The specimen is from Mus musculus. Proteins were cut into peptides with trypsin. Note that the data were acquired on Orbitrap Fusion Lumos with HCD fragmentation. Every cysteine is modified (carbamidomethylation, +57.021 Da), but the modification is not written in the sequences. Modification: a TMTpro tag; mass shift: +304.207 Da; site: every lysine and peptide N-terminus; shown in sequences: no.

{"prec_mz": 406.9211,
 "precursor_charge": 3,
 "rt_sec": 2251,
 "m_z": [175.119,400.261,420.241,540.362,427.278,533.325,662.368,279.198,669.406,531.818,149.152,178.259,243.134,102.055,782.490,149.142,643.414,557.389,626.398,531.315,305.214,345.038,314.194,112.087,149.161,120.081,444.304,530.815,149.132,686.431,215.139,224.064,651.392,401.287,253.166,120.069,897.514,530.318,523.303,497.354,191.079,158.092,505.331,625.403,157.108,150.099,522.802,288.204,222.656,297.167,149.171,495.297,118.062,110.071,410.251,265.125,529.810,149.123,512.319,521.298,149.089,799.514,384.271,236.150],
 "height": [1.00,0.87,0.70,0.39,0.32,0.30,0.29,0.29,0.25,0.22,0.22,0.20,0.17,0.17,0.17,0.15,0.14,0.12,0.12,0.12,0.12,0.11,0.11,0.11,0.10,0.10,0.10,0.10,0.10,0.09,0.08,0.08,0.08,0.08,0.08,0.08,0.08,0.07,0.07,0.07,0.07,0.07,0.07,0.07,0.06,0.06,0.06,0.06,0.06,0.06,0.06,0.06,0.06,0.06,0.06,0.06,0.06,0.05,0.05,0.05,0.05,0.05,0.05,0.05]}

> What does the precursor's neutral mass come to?
1217.741 Da = 3 × (m/z − 1.00728).

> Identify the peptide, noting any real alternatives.
DLEIIRR
ID confidence: almost certain

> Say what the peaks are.
ion	m/z
imm. E	102.055
imm. R-NH3	112.087
y1-H2O+	157.108
y1-NH3+	158.092
y1+	175.119
int(LE-CO)	215.139
y3++	222.656
int(LE)	243.134
y4++	279.198
whole tag	305.214
y2-NH3+	314.194
y6++	400.261
b1+	420.241
y3-NH3+	427.278
y3+	444.304
a2+	505.331
int(EIIR)	512.319
b2+	533.325
y4-NH3+	540.362
y4+	557.389
b3+	662.368
y5-NH3+	669.406
y5+	686.431
y6-NH3+	782.490
y6+	799.514

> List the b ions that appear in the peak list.
b1, b2 and b3.